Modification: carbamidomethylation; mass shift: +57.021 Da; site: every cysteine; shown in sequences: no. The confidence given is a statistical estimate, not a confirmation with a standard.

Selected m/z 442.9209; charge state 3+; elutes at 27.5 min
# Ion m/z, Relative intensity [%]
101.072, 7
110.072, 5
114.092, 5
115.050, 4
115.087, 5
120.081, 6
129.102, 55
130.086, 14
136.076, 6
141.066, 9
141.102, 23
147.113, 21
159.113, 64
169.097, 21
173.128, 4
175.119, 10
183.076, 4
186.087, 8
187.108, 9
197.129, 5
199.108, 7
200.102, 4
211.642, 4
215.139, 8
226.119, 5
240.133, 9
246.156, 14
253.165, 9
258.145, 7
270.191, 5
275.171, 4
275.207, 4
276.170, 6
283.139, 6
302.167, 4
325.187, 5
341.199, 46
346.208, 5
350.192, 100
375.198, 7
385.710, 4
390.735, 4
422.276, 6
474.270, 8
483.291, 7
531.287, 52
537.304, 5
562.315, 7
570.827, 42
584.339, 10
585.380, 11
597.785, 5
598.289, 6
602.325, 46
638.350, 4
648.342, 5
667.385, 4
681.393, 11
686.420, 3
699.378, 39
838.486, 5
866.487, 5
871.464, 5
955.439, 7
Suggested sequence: SVIRPATQQAQK
Confidence: firm
Mods: none; Formula: C56H99N19O18; Share of listed intensity explained: 37%; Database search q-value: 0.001; From protein: Isoform Beta of cGMP-dependent protein kinase 1 (Prkg1, P0C605-2); Residues: 51-62; Stretches of unproven order: S1-V2, I3-R4, P5-T7
Assignments:
y1	147.113
y2	275.171
y3	346.208
y4	474.270
y5	602.325
y8	871.464
y10++	570.827
b2	187.108
y1-H2O	129.102
y1-NH3	130.086
y2-NH3	258.145
y10-NH3++	562.315
b2-H2O	169.097
a2	159.113
imm Q	101.072
Further peaks fit a co-eluting peptide: LEKDDSTDFKK, charge 3, m/z 442.56; its peaks: y2 275.207, y3 422.276, y4 537.304, y5 638.350, y8 955.439

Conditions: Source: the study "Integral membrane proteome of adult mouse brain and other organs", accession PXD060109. The material is from Mus musculus. The sample: genotype: wild type; material: bladder; extract: integral membrane fraction (carbonate-extracted); time: adult. Proteins were cut into peptides with trypsin.